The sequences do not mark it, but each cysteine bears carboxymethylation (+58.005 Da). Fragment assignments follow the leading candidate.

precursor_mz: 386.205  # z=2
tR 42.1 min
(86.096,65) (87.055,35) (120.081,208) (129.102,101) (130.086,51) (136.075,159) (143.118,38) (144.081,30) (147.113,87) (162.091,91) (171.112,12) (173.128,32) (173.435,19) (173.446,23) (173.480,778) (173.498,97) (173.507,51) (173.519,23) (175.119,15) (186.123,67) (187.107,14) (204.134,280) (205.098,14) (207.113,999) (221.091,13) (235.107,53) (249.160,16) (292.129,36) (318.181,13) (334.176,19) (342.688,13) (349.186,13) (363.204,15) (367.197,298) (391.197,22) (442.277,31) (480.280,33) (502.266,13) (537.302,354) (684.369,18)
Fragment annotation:
  86.096 immonium L/I
  120.081 immonium F
  129.102 y1-H2O+
  130.086 y1-NH3+
  136.075 immonium Y
  143.118 GL-CO internal
  147.113 y1+
  171.112 GL internal
  186.123 y2-H2O+
  187.107 y2-NH3+
  204.134 y2+
  205.098 FG internal
  207.113 a2+
  221.091 YG internal
  235.107 b2+
  292.129 b3+
  318.181 FGL internal
  334.176 y6-NH3++
  342.688 y6++
  349.186 y3-H2O+
  367.197 y3+
  391.197 GLYG internal
  480.280 y4+
  537.302 y5+
  684.369 y6+
Match: SFGLYGK - 0.99
Modified residues: none; Formula: C37H54N8O10; Matched intensity: 70%; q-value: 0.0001; Neutral mass: 770.395 Da

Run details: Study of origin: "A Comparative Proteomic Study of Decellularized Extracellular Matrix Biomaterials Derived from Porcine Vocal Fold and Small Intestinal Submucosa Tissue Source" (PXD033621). The sample originates from Sus scrofa. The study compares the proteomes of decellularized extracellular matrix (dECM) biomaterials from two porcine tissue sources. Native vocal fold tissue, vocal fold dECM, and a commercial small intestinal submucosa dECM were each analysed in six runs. Sample details: material: vocal fold; treatment: decellularized. Protein digestion was performed with trypsin. MS instrument: Orbitrap Fusion.